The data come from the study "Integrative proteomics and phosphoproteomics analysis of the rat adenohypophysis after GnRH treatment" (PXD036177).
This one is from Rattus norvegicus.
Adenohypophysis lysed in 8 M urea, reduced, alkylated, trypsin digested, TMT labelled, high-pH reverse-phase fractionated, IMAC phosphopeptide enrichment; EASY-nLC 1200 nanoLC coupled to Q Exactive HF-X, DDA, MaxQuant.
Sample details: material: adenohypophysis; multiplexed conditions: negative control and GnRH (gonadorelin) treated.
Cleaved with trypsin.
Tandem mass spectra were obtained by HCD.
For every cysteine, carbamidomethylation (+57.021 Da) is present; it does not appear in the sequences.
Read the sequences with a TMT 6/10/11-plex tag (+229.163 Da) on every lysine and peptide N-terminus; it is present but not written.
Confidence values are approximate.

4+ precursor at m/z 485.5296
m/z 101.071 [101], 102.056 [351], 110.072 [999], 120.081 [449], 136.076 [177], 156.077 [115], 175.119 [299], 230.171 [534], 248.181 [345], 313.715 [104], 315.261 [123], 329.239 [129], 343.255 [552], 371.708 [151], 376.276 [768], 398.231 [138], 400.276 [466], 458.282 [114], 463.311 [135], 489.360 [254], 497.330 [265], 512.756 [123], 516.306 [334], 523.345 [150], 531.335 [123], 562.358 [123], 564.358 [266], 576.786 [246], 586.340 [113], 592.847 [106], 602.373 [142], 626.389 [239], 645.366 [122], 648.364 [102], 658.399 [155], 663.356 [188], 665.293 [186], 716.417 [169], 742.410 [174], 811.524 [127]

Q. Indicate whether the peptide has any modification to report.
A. None to report.

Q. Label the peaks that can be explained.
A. 110.072 Imm-H | 376.276 y_1 | 343.255 b_1 | 230.171 intact tag | 102.056 Imm-E | 497.330 b_3 | 489.360 y_2 | 315.261 a_1 | 592.847 y_8++ | 313.715 y_3++ | 648.364 y_9-H2O++ | 101.071 Imm-Q

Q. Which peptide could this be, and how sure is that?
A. IPGEETDTIQHIK
Reliability: 99%

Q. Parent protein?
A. Carnitine O-palmitoyltransferase 1, liver isoform (Cpt1a, P32198), residues 317 to 329.

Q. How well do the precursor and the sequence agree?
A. Calculated m/z 485.5280 implies an error of +3.4 ppm.

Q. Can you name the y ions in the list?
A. y1, y2, y3 and y8.

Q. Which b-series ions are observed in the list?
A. b1 and b3.